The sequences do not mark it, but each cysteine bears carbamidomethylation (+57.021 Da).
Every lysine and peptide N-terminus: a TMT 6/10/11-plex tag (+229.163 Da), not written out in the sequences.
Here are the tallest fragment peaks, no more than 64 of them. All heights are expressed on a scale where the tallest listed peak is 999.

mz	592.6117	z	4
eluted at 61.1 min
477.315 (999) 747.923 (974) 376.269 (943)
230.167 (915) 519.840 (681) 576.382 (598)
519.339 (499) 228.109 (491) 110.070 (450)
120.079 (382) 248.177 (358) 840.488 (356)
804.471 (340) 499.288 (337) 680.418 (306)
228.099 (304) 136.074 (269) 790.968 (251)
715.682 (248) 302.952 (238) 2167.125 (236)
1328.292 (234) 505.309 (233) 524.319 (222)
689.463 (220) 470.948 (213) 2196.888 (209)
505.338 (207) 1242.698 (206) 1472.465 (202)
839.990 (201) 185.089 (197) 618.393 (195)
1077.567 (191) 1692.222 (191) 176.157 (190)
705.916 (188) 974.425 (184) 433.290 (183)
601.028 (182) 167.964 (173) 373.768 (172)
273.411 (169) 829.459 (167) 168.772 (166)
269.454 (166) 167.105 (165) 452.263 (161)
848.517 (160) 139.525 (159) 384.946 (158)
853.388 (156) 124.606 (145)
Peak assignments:
376.269	y1 +K
477.315	y2 +T
576.382	y3 +V
689.463	y4 +I
680.418	b4
519.339	b5 2+ +K
747.923	b10 2+
804.471	b11 2+ +L
839.990	b12 2+ +A
110.070	imm H
230.167	intact tag
840.488	b12 2+ iso1
Call: LSHLKPSSEGLAIVTK (0.99)
Mods: only the fixed ones | Elemental formula: C99[13C]12H190N23[15N]3O29 | Precursor mass error: -13.9 ppm | Share of listed intensity explained: 42% | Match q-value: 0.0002 | Species: Mus musculus | Order taken from the database: L1-L4, P6-G10

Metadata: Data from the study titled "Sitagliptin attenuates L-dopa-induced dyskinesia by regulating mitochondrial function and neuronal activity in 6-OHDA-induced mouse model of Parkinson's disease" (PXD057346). Sample source (organism): Mus musculus. Recorded for this sample: run type: fraction series; material: striatum; mixed conditions: vehicle + L-dopa and sitagliptin + L-dopa; fraction: fraction 05. The digesting enzyme was trypsin. Instrument = Orbitrap Exploris 240; fragmentation = HCD.